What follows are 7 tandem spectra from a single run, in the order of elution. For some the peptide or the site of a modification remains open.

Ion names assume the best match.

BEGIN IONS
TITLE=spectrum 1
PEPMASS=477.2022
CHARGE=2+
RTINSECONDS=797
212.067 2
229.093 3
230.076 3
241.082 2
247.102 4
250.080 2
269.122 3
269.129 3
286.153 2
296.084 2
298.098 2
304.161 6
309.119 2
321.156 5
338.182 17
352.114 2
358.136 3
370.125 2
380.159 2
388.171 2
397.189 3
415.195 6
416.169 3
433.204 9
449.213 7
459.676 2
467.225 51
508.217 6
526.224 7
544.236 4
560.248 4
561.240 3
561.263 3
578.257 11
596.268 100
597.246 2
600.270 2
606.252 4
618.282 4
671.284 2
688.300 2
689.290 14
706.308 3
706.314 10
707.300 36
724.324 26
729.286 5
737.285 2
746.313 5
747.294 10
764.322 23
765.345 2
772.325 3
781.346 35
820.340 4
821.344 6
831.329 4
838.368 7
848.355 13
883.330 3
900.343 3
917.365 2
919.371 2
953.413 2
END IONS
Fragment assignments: 212.067 -> b3-H2O, 230.076 -> b3, 286.153 -> int ER, 321.156 -> y2-NH3, 338.182 -> y2, 358.136 -> b4, 415.195 -> int EER, 449.213 -> y3-H2O, 467.225 -> y3, 578.257 -> y4-H2O, 596.268 -> y4, 706.314 -> y5-H2O, 707.300 -> y5-NH3, 724.324 -> y5, 764.322 -> y6-NH3, 772.325 -> b7, 781.346 -> y6, 821.344 -> y7-NH3, 838.368 -> y7
Best hit: DGGQEERY (prob. 0.99)
Calculated mass: 952.3886 Da; Intensity explained: 68%; Species: Caulobacter vibrioides; Measured neutral mass: 952.390 Da

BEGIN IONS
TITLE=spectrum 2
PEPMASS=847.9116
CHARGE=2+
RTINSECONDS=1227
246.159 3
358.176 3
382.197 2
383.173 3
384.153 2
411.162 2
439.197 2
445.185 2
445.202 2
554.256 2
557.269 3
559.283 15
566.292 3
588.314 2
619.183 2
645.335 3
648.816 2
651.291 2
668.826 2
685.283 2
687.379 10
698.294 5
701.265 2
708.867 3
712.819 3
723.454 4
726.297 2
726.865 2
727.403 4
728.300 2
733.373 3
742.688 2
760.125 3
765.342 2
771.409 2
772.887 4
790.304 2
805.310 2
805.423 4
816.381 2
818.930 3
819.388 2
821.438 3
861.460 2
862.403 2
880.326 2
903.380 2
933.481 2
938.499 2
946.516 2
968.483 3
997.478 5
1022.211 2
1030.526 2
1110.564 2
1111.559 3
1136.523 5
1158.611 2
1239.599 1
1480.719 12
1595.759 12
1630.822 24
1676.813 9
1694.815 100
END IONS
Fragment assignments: 246.159 -> y2, 439.197 -> b6-H2O, 445.202 -> y4-NH3, 559.283 -> y5, 687.379 -> y6, 933.481 -> y8-CH4SO, 997.478 -> y8, 1110.564 -> y9, 1480.719 -> y14, 1595.759 -> y15, 1694.815 -> prec
Best hit: VDGAGGQLYM[+15.9949]KPDTAR (prob. 0.90)
Calculated mass: 1693.8094 Da; Intensity explained: 51%; Species: Caulobacter vibrioides; Measured neutral mass: 1693.809 Da

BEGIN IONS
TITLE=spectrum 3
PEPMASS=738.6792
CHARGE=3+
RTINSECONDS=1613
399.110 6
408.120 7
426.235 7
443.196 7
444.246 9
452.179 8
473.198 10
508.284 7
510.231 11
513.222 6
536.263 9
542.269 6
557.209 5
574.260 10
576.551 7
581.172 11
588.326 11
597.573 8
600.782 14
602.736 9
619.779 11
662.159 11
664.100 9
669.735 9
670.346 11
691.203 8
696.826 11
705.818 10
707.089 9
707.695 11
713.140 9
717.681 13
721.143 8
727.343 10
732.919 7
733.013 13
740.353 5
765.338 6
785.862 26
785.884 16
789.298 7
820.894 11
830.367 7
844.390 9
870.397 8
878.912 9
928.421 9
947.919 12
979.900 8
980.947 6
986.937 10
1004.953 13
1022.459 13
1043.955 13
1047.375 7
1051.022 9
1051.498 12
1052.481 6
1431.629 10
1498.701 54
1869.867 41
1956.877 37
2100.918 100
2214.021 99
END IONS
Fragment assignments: 426.235 -> y4-H2O, 444.246 -> y4, 670.346 -> y6, 705.818 -> y12-NH3 2+, 820.894 -> y15 2+, 1022.459 -> y19 2+, 1498.701 -> y13, 1869.867 -> y17, 1956.877 -> y18, 2100.918 -> y20, 2214.021 -> prec
Best hit: IGSSNDAAADLEREDPEEAPK (prob. 0.60) or LGSSNDAAADLEREDPEEAPK (prob. 0.30)
Measured neutral mass: 2213.016 Da

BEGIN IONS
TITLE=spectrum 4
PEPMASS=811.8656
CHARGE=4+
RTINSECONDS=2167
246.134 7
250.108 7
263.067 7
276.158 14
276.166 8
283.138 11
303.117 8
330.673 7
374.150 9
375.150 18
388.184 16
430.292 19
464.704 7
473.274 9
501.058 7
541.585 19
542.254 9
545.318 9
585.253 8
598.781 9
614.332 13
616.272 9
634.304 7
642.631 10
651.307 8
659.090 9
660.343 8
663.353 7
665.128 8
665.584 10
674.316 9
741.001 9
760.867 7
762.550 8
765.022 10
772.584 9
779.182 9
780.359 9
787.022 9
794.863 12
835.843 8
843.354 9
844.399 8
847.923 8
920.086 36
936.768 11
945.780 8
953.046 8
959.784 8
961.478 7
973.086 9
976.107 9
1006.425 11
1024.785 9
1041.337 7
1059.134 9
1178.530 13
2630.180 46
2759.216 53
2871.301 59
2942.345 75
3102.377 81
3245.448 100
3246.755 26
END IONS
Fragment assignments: 303.117 -> b3, 330.673 -> y5 2+, 374.150 -> b4, 388.184 -> y6 2+, 430.292 -> y3, 545.318 -> y4, 616.272 -> b6, 660.343 -> y5, 780.359 -> b14 2+, 843.354 -> y14 2+, 920.086 -> y23 3+, 1178.530 -> y20 2+, 2871.301 -> y24, 2942.345 -> y25, 3102.377 -> y26
Best hit: AAC[+57.0215]ALEC[+57.0215]IHAYSLVHDDLPAM[+15.9949]DDDDVRR (prob. 0.90)
Calculated mass: 3243.4383 Da; Intensity explained: 37%; Species: Caulobacter vibrioides; Measured neutral mass: 3243.433 Da

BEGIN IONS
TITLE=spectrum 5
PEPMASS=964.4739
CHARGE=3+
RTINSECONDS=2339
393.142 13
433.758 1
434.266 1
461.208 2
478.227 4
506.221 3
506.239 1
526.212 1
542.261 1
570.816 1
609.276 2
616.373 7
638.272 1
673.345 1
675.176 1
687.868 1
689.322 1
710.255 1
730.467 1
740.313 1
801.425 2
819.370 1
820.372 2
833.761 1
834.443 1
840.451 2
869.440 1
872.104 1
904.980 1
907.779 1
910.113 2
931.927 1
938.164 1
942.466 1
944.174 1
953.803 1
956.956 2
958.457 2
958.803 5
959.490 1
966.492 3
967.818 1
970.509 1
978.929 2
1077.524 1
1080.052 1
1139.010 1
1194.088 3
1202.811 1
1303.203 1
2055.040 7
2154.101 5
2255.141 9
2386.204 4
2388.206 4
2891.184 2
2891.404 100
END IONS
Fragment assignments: 393.142 -> b3, 433.758 -> y8 2+, 461.208 -> int DIMT, 478.227 -> a4, 506.221 -> b4, 616.373 -> y6, 819.370 -> b7-H2O, 833.761 -> y23 3+, 869.440 -> y16 2+, 872.104 -> y24 3+, 910.113 -> y25 3+, 958.457 -> prec-H2O 3+, 958.803 -> prec-NH3 3+, 970.509 -> y18 2+, 2055.040 -> y19, 2154.101 -> y20, 2255.141 -> y21, 2386.204 -> y22, 2891.404 -> prec
Best hit: YNDIMTVDTTHQVFSSDAHLGGITIR (prob. 0.90)
Calculated mass: 2890.3920 Da; Intensity explained: 76%; Species: Caulobacter vibrioides; Measured neutral mass: 2890.400 Da

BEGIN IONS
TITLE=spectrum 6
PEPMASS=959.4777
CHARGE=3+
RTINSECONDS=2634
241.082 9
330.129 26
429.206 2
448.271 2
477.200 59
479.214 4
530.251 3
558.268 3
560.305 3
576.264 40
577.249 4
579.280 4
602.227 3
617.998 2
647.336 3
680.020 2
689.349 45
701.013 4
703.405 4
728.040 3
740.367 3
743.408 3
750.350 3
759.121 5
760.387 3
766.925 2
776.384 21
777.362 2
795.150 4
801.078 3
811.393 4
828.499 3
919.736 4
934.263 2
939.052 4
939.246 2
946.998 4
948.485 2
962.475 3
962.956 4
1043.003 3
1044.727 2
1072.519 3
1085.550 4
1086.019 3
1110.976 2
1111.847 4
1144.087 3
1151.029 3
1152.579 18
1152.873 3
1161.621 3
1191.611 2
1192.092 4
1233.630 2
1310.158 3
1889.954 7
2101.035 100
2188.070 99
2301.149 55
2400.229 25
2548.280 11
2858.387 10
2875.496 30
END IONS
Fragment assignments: 241.082 -> b2-H2O, 330.129 -> b3, 477.200 -> b4, 576.264 -> b5, 689.349 -> b6, 743.408 -> y7, 776.384 -> b7, 1085.550 -> y21-H2O 2+, 1086.019 -> y21-NH3 2+, 1191.611 -> y23-H2O 2+, 1192.092 -> y23-NH3 2+, 2101.035 -> y20, 2188.070 -> y21, 2301.149 -> y22, 2400.229 -> y23
Best hit: [+42.0106]-SEAFVLSPDFNPAETSSGVRPLATADR (prob. 0.60)
Measured neutral mass: 2875.411 Da

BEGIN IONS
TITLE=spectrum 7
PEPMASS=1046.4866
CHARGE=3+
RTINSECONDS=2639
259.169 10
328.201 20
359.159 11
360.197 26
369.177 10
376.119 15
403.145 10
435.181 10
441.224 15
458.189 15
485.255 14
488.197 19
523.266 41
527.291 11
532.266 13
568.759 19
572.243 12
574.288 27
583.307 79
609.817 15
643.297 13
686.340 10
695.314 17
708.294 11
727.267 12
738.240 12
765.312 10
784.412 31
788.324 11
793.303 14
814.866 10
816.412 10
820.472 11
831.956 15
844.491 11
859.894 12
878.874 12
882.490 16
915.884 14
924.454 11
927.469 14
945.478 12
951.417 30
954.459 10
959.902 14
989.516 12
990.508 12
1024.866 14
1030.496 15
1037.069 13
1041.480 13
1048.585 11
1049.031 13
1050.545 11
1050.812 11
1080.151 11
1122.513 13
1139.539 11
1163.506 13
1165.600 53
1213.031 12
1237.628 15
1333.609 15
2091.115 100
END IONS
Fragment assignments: 359.159 -> int AGTE, 360.197 -> y3, 523.266 -> y4, 583.307 -> y10 2+, 609.817 -> y11-H2O 2+, 882.490 -> y7, 1050.545 -> y9-H2O, 1165.600 -> y10
Best hit: AIAAGASTAM[+15.9949]MGSMFAGTEEAPGEVFLYQGR (prob. 0.30) or AIAAGASTAMM[+15.9949]GSMFAGTEEAPGEVFLYQGR (prob. 0.20) or AIAAGASTAMMGSM[+15.9949]FAGTEEAPGEVFLYQGR (prob. 0.10)
Measured neutral mass: 3136.438 Da

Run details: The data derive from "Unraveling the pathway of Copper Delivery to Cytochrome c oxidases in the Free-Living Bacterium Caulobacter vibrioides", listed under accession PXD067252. This one is from Caulobacter vibrioides NA1000. Washed cell pellets lysed by pressure disruption with 0.01% SDS; FASP with DTT/iodoacetamide and overnight trypsin digestion; nanoElute C18 25 cm nano-LC coupled to timsTOF Pro, DDA-PASEF, Mascot search. Conditions of this sample: strain: NA1000; material: whole cells. Protease used: trypsin. Instrument: timsTOF Pro.